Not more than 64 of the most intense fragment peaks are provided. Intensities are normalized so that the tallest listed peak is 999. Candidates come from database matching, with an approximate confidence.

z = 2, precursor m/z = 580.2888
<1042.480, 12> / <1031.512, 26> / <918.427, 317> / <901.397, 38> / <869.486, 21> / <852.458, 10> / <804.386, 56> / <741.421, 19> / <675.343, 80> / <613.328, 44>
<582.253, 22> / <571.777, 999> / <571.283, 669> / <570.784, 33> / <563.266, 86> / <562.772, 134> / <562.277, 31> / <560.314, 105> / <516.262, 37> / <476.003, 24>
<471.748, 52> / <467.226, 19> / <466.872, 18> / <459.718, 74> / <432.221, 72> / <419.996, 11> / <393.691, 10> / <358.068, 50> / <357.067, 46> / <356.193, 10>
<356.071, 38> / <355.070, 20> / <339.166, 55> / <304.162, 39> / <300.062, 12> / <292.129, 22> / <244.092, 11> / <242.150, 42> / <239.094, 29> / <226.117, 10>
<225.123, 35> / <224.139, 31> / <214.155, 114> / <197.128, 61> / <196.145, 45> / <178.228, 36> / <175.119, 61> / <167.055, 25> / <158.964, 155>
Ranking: {"QLNEN[+0.9840]KQER": 0.99}
Chemical formula: C46H78N16O19
Monoisotopic mass: 1158.5629 Da
Bond coverage: 8 of 8
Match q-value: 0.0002
From protein: Splicing factor U2AF 65 kDa subunit (U2af2, P26369)
Species: Mus musculus
Neutral mass: 1158.563 Da
Assigned peaks: y1 = 175.119, a2 = 214.155, b2-H2O = 224.139, b2-NH3 = 225.123, b2 = 242.150, internal NE = 244.092, y2 = 304.162, b3-NH3 = 339.166, b3 = 356.193, y6-H2O 2+ = 393.691, y3 = 432.221, y7 2+ = 459.718, b4-H2O = 467.226, y8 2+ = 516.262, y4 = 560.314, p-H2O 2+ = 571.283, p-NH3 2+ = 571.777, b5-H2O = 582.253, y5 = 675.343, y6 = 804.386, y7-NH3 = 901.397, y7 = 918.427, y8 = 1031.512

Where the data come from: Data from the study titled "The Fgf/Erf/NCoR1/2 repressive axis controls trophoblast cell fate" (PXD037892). Derived from Mus musculus. Sample details: strain: TSGFP trophoblast stem cell line; material: trophoblast stem cells; genotype: Tbl1x-3xFlag overexpression; treatment: PD0325901; dose: 3 µM; extract: anti-FLAG co-immunoprecipitation of nuclear extract, on-bead digest; method: Orbitrap Fusion Lumos. Protein digestion was performed with trypsin. The technique used to fragment the peptides was HCD.